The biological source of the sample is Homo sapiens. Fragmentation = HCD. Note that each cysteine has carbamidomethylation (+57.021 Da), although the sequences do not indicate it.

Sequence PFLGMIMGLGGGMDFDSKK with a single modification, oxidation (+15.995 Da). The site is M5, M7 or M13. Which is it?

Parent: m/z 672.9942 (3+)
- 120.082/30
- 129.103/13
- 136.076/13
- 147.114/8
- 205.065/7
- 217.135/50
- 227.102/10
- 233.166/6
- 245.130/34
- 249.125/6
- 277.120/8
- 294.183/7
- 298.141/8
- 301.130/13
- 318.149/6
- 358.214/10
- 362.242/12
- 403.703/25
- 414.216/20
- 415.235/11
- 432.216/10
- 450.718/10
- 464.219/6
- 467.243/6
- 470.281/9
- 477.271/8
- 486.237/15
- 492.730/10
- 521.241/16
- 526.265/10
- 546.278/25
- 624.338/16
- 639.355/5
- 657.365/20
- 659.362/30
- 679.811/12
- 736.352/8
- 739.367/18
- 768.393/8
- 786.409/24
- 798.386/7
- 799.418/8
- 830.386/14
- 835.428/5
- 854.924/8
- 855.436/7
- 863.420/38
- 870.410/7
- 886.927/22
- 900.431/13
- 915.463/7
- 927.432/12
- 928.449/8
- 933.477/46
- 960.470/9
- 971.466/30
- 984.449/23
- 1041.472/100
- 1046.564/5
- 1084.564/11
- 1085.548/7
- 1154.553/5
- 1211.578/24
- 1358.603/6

Result: site M7, PFLGMIM(+15.99)GLGGGMDFDSKK. Placement on M7 fits b(5) at 546.278, b(6) at 659.362 and y(13)^2+ at 679.811; placement on M5 does not. b(8) at 863.420, y(10) at 1041.472 and y(12) at 1211.578: consistent with M7, not with M13.

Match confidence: very strong
Ions assigned:
y(10) 1041.472
a(2) 217.135
b(8) 863.420
b(2) 245.130
b(6) 659.362
Imm-F 120.082
b(5) 546.278
y(12) 1211.578
y(9) 984.449
y(17)^2+ 886.927
y(6) 739.367
y(5) 624.338
y(10)^2+ 521.241
y(16)^2+ 830.386
y(1)-H2O 129.103
y(8) 927.432
y(13)^2+ 679.811
y(3) 362.242
b(4) 415.235
y(9)^2+ 492.730
b(3) 358.214
y(18)^2+ 960.470
y(14)^2+ 736.352
y(1) 147.114
y(4) 477.271
y(17)-CH4SO^2+ 854.924
b(8)-CH4SO 799.418
int. M(+15.99)G 205.065
y(16)-CH4SO^2+ 798.386
y(7) 870.410
y(8)^2+ 464.219
int. IM(+15.99)G 318.149
y(13) 1358.603
y(11) 1154.553
a(8) 835.428